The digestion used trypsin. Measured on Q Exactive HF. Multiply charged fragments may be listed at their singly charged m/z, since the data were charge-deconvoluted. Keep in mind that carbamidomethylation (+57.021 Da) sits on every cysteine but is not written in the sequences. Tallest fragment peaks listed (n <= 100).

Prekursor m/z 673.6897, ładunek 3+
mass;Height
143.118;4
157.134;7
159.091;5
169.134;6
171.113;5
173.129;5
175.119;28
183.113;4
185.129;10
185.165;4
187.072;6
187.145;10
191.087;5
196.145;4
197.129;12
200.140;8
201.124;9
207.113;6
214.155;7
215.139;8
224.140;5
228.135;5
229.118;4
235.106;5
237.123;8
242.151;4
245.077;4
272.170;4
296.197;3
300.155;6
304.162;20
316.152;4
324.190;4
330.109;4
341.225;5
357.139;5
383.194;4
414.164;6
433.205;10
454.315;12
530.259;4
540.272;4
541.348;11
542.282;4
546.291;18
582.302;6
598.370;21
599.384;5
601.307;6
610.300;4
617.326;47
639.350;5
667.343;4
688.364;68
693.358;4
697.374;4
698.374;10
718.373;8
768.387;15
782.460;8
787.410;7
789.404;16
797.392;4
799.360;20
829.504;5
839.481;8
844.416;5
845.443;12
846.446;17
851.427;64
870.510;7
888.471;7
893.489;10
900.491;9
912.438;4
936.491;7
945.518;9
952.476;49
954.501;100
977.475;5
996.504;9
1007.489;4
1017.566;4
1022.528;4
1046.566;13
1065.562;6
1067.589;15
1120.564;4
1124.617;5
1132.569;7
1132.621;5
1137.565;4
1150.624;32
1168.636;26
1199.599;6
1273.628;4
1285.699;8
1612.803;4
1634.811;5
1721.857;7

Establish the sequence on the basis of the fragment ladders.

Precursor: m/z 673.6897; charge: 3+; neutral mass: 2018.047 Da.

y series, reading in from the C-terminus, initial value water plus a proton (19.018):
y1 175.119: +156.101 = R
y2 304.162: +129.043 = E
y3 433.205: +129.043 = E
y4 546.291: +113.086 = L/I
y5 617.326: +71.035 = A
y6 688.364: +71.038 = A
y7 851.427: +163.063 = Y
y8 952.476: +101.049 = T
y9 1065.562: +113.086 = L/I
Last y -> MH+ (whole peptide): 953.49 = an open gap

In the b series, reading runs from the N-terminus and begins at a proton (1.007):
b(n) 454.315: +453.308 = an open gap
b(n) 541.348: +87.033 = S
b(n) 598.370: +57.022 = G
b(n) 782.460: +184.090 = a gap that fits P + S (order open)
b(n) 839.481: +57.021 = G
b(n) 954.501: +115.020 = D
b(n) 1067.589: +113.088 = L/I
b(n) 1168.636: +101.047 = T

What the steps support is (453.308 Da)SG(184.090 Da)GDLTYAALEER; they leave the rest open. I and L are not distinguished.

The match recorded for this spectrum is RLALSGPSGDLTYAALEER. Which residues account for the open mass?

RLAL accounts for the 453.308 gap (calc. 453.306).
PS accounts for the 184.090 gap (calc. 184.085).
The whole peptide comes to 2018.043 Da, against 2018.047 measured.

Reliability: 99%
Peak labels: 175.119: y1+, 304.162: y2+, 433.205: y3+, 546.291: y4+, 617.326: y5+, 688.364: y6+, 851.427: y7+, 952.476: y8+, 1065.562: y9+, 454.315: b4+, 541.348: b5+, 598.370: b6+, 782.460: b8+, 839.481: b9+, 954.501: b10+, 1067.589: b11+, 1168.636: b12+, 610.300: y11-H2O++, 936.491: b10-H2O+, 1150.624: b12-H2O+, 693.358: b14-NH3++, 157.134: internal LA-CO, 173.129: internal LS-CO, 183.113: internal LS-H2O, 185.129: internal LA, 187.145: internal LT-CO, 197.129: internal LT-H2O, 201.124: internal LS, 215.139: internal LT, 229.118: internal DL, 357.139: internal PSGD